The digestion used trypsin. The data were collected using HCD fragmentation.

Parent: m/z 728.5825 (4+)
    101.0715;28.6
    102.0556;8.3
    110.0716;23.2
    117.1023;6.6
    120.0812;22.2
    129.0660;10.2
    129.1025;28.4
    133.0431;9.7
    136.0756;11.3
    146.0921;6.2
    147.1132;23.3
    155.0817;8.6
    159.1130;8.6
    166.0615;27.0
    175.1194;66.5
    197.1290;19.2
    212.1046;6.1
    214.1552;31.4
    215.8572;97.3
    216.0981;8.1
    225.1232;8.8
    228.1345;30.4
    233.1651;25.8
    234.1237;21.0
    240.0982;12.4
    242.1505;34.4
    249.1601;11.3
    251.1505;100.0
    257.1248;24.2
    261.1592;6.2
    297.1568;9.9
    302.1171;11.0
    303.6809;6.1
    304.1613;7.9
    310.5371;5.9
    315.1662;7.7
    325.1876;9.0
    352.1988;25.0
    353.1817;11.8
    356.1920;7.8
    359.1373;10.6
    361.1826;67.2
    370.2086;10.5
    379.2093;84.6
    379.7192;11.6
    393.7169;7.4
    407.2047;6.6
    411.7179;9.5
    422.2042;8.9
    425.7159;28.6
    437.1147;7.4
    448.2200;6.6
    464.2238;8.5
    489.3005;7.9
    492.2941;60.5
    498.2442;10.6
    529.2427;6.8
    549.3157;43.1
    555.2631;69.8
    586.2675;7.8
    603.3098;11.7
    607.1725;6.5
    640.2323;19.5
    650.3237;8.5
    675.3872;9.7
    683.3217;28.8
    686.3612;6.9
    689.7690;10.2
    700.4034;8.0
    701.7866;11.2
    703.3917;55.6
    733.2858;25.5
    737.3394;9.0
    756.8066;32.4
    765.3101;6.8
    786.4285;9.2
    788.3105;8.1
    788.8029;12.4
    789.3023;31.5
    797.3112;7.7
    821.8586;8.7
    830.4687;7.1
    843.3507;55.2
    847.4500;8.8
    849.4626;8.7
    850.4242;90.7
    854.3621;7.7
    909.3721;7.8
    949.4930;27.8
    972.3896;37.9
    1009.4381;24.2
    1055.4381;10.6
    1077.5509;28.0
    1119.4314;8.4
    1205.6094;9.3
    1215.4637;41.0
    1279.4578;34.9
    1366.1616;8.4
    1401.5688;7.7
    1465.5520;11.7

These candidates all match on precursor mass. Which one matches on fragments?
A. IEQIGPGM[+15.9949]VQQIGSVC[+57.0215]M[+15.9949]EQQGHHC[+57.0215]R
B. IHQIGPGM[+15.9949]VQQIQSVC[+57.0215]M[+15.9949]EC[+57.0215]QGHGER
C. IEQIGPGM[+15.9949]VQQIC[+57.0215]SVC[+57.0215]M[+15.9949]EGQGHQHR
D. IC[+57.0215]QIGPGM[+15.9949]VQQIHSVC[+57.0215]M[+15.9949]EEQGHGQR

B
The b and y ions that match come to 1 for A, 27 for B, 1 for C and 1 for D.

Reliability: secure
Labelled peaks: 101.07: immonium Q; 102.06: immonium E; 110.07: immonium H; 133.04: immonium C(cam); 155.08: GP internal; 175.12: y1; 212.10: GPG internal; 214.16: QI-CO internal; 216.10: QS internal; 228.13: VQ internal; 242.15: QI internal; 251.15: b2; 257.12: QQ internal; 297.16: QSV-H2O internal; 302.12: PGM[+15.9949] internal; 304.16: y2; 315.17: QSV internal; 325.19: IGPG internal; 352.20: b7 2+; 356.19: VQQ internal; 359.14: GPGM[+15.9949] internal; 361.18: y3; 370.21: QQI internal; 379.21: b3; 425.72: b8 2+; 437.11: C[+57.0215]M[+15.9949]E internal; 492.29: b4; 498.24: y4; 529.24: PGM[+15.9949]VQ internal; 549.32: b5; 555.26: y5; 603.31: b11 2+; 640.23: y10 2+; 683.32: y6; 686.36: b7-NH3; 689.77: y11 2+; 703.39: b7; 733.29: y12 2+; 765.31: y13-CH4SO 2+; 786.43: b8-CH4SO; 788.31: y13-H2O 2+; 788.80: y13-NH3 2+; 797.31: y13 2+; 843.35: y7; 850.42: b8; 909.37: y15-NH3 2+; 949.49: b9; 972.39: y8; 1055.44: y9-CH4SO; 1077.55: b10; 1119.43: y9; 1205.61: b11; 1215.46: y10-CH4SO; 1279.46: y10; 1401.57: y12-CH4SO; 1465.55: y12